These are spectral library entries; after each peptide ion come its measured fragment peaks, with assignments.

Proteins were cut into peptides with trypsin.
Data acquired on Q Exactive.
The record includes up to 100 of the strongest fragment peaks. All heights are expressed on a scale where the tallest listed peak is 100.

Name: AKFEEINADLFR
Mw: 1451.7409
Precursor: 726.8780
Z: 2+
MZ: [101.072, 102.056, 110.072, 113.747, 113.750, 120.081, 127.087, 129.066, 129.103, 129.418, 129.440, 130.087, 133.043, 133.061, 134.599, 135.822, 136.076, 143.118, 147.113, 148.568, 155.082, 155.118, 157.134, 159.092, 175.119, 183.113, 185.074, 185.092, 189.087, 200.140, 201.124, 202.220, 204.254, 204.261, 204.279, 204.283, 204.291, 215.139, 216.098, 228.134, 229.119, 242.150, 243.134, 247.639, 249.124, 263.541, 277.118, 304.166, 304.331, 324.218, 329.197, 331.484, 347.208, 398.448, 406.161, 435.271, 450.435, 476.251, 605.292, 621.335, 735.378, 777.390, 813.446, 848.463, 850.248, 862.696, 977.510, 1106.548, 1236.583, 1253.617, 1253.996]
h: [3, 2, 3, 3, 2, 17, 2, 2, 100, 2, 1, 2, 2, 2, 1, 1, 10, 2, 7, 2, 2, 3, 2, 2, 13, 8, 1, 2, 2, 22, 3, 1, 12, 13, 2, 3, 2, 3, 2, 1, 3, 2, 2, 1, 5, 2, 7, 6, 6, 1, 2, 2, 8, 1, 6, 15, 2, 2, 2, 6, 9, 2, 6, 16, 2, 2, 16, 16, 2, 38, 2]
ann: [null, "Imm-E", null, null, null, "Imm-F", null, null, null, null, null, null, null, null, null, null, null, null, null, null, null, null, null, null, "y1", "b2-NH3", null, null, null, "b2", "int(DL-CO)", null, null, null, null, null, null, "int(EI-CO)", null, "int(IN)", "int(DL)", null, "int(EI)", null, "int(FE-CO)", null, "int(FE)", null, null, null, "b3-H2O", null, "b3", null, "int(FEE)", "y3", null, "b4", "b5", "y5", "y6", null, null, "y7", null, null, "y8", "y9", "y10-NH3", "y10", null]
Confidence: confident

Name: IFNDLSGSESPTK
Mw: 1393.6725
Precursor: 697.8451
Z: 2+
MZ: [100.745, 100.746, 102.056, 109.903, 110.072, 112.868, 113.732, 113.734, 120.081, 125.711, 129.066, 129.103, 129.403, 130.086, 136.076, 138.055, 139.087, 147.113, 148.548, 161.863, 168.294, 169.133, 169.451, 171.113, 173.334, 175.119, 199.107, 201.123, 202.083, 206.743, 206.801, 209.169, 212.068, 217.097, 220.160, 226.119, 228.134, 230.077, 233.165, 261.160, 262.119, 343.161, 345.214, 377.146, 381.694, 432.245, 442.233, 455.990, 462.234, 490.229, 495.487, 612.827, 648.318, 705.341, 733.945, 733.983, 792.374, 807.899, 905.457, 936.342, 940.831, 956.014, 1020.481, 1134.527, 1281.594, 1343.587]
h: [5, 6, 5, 4, 16, 3, 6, 3, 100, 3, 6, 27, 5, 6, 16, 6, 4, 15, 6, 4, 4, 3, 4, 4, 4, 7, 5, 7, 5, 3, 4, 4, 3, 5, 3, 4, 4, 9, 85, 27, 5, 8, 41, 38, 4, 18, 4, 4, 4, 17, 4, 4, 4, 31, 4, 4, 68, 4, 19, 4, 4, 5, 22, 51, 6, 5]
ann: [null, null, "Imm-E", null, null, null, null, null, "Imm-F", null, null, "y1-H2O", null, "y1-NH3", null, null, null, "y1", null, null, null, null, null, "int(PT-CO)", null, null, "int(PT)", "int(LS)", "int(ND-CO)", null, null, null, null, null, null, null, null, "int(ND)", "a2", "b2", "int(FN)", "int(NDL)", "y3", "int(FND)", null, "y4", null, null, "a4", "b4", null, null, "y6", "y7", null, null, "y8", null, "y9", null, null, null, "y10", "y11", "y12", null]
Confidence: confident

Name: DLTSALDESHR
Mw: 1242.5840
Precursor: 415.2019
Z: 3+
MZ: [86.097, 87.056, 88.040, 89.060, 89.869, 101.072, 102.056, 103.022, 104.053, 110.072, 113.737, 116.071, 120.081, 127.051, 129.102, 129.407, 130.065, 130.087, 131.082, 133.086, 136.076, 141.102, 143.082, 143.118, 147.113, 148.558, 156.102, 157.134, 158.092, 159.077, 159.092, 161.092, 163.092, 167.082, 169.097, 170.060, 171.077, 171.113, 171.726, 173.129, 175.119, 183.113, 185.129, 185.165, 188.971, 189.087, 199.181, 200.139, 201.123, 204.535, 204.542, 204.547, 204.551, 204.555, 210.026, 213.160, 215.103, 215.139, 217.082, 223.108, 225.098, 228.134, 229.118, 242.114, 244.166, 245.076, 282.182, 293.252, 312.178, 341.406, 344.976, 359.204, 369.261, 375.236, 382.369, 399.210, 417.013, 428.287, 432.256, 440.334, 460.894, 468.329, 488.316, 489.278, 504.533, 528.253, 529.310, 560.315, 567.206, 567.398, 626.254, 643.280, 675.343, 682.425, 688.332, 716.394, 756.364, 827.400, 866.847, 914.431]
h: [100, 3, 8, 11, 1, 3, 6, 3, 3, 7, 2, 9, 10, 2, 16, 2, 2, 6, 9, 9, 7, 6, 2, 6, 8, 2, 2, 6, 2, 11, 16, 9, 1, 11, 2, 2, 11, 2, 1, 2, 16, 7, 2, 6, 1, 6, 8, 3, 66, 11, 8, 5, 4, 3, 2, 2, 8, 3, 2, 2, 2, 2, 10, 8, 2, 2, 3, 1, 2, 1, 6, 2, 6, 2, 1, 10, 1, 2, 5, 3, 2, 17, 2, 14, 1, 8, 6, 6, 2, 3, 2, 15, 5, 8, 1, 5, 10, 7, 1, 2]
ann: ["Imm-L/I", null, "a1", null, null, null, "Imm-E", null, null, "Imm-H", null, null, null, null, null, null, null, null, null, null, null, null, null, null, null, null, null, null, "y1-NH3", null, null, null, null, null, null, null, null, null, null, null, "y1", null, null, null, null, null, null, null, "a2", null, null, null, null, null, null, null, null, null, null, null, null, null, "b2", null, null, null, null, null, "y2", null, null, null, null, null, null, "y3", null, null, null, null, null, null, null, null, null, "y4", null, null, null, null, "y5-NH3", "y5", null, null, null, null, "y6", "y7", null, "y8"]
Confidence: confident

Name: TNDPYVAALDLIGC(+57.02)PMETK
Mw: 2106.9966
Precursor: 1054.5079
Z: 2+
MZ: [147.113, 148.551, 148.830, 161.238, 167.910, 170.908, 172.285, 185.129, 214.175, 216.076, 216.098, 227.103, 233.129, 246.378, 248.160, 249.324, 259.856, 261.124, 278.153, 291.159, 300.463, 316.166, 331.125, 358.144, 360.193, 376.150, 377.203, 387.134, 398.150, 411.151, 431.229, 458.171, 459.192, 502.266, 528.042, 594.216, 605.297, 676.243, 690.310, 733.270, 765.328, 822.348, 935.432, 1048.516, 1060.890, 1163.548, 1207.443, 1276.626, 1281.053, 1347.662, 1418.702, 1640.000]
h: [7, 6, 6, 5, 5, 6, 8, 6, 5, 6, 8, 8, 30, 6, 12, 7, 6, 49, 8, 8, 7, 9, 32, 24, 27, 24, 7, 34, 6, 8, 10, 9, 7, 6, 6, 8, 100, 9, 12, 9, 13, 85, 26, 31, 6, 41, 7, 36, 6, 27, 45, 7]
ann: ["y1", null, null, null, null, null, null, "int(AL)", null, null, "b2", null, "int(PY-CO)", null, "y2", null, null, "int(PY)", null, null, null, null, "b3", "int(PME)", "int(PYV)", "int(DPY)", "y3", null, null, "b4-NH3", "int(PYVA)", null, "int(PMET)", "int(PYVAA)", null, null, "y5", null, "b6", null, "y6", "y7", "y8", "y9", null, "y10", null, "y11", null, "y12", "y13", null]
Confidence: confident

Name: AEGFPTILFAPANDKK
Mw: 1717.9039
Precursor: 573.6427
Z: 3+
MZ: [119.220, 120.081, 129.066, 129.102, 129.404, 130.065, 130.086, 136.076, 141.102, 143.118, 147.113, 148.551, 155.082, 155.118, 156.077, 157.061, 159.092, 159.113, 166.086, 166.405, 169.097, 169.134, 171.076, 171.113, 173.092, 173.129, 175.119, 177.103, 178.054, 181.097, 183.113, 183.150, 187.108, 187.144, 197.129, 199.108, 199.181, 201.087, 201.123, 204.177, 204.184, 204.188, 210.025, 211.144, 213.650, 215.139, 228.134, 228.440, 229.118, 233.164, 244.093, 246.127, 258.108, 260.197, 274.187, 275.208, 283.140, 291.156, 294.181, 304.343, 312.191, 359.155, 398.167, 425.276, 496.220, 500.421, 526.260, 533.272, 544.272, 601.611, 615.309, 669.928, 672.368, 677.724, 683.975, 724.362, 731.370, 743.405, 791.263, 796.306, 844.455, 890.474, 918.473, 1003.555, 1074.701, 1116.633, 1218.535, 1290.331, 1338.492, 1357.515, 1448.022, 1707.059, 1751.850]
h: [4, 100, 5, 50, 7, 6, 22, 33, 8, 4, 33, 5, 26, 5, 5, 4, 5, 7, 8, 4, 8, 18, 4, 9, 60, 20, 16, 8, 6, 28, 7, 5, 6, 17, 10, 24, 10, 39, 79, 22, 56, 17, 6, 6, 4, 9, 5, 4, 9, 4, 7, 5, 25, 4, 34, 8, 7, 5, 22, 15, 9, 4, 17, 9, 4, 4, 14, 15, 40, 4, 7, 4, 46, 4, 4, 5, 5, 10, 4, 4, 9, 29, 16, 20, 4, 5, 5, 5, 4, 5, 5, 6, 4]
ann: [null, "Imm-F", null, "y1-H2O", null, null, "y1-NH3", null, null, null, "y1", null, null, null, null, null, null, null, null, null, null, null, null, null, "a2", null, null, null, null, null, null, null, "y3-NH3++", null, null, null, null, "b2", null, null, null, null, null, null, null, null, null, null, null, null, null, null, "b3", null, null, "y2", "int(PAN)", null, "int(PTI-H2O)", null, "int(PTI)", null, "int(PAND)", "int(PTIL)", null, null, "int(PANDK)", null, null, null, null, null, "y6", null, null, null, null, "y7", null, null, null, "y8", null, "y9", null, "y10", null, null, null, null, null, null, null]
Confidence: confident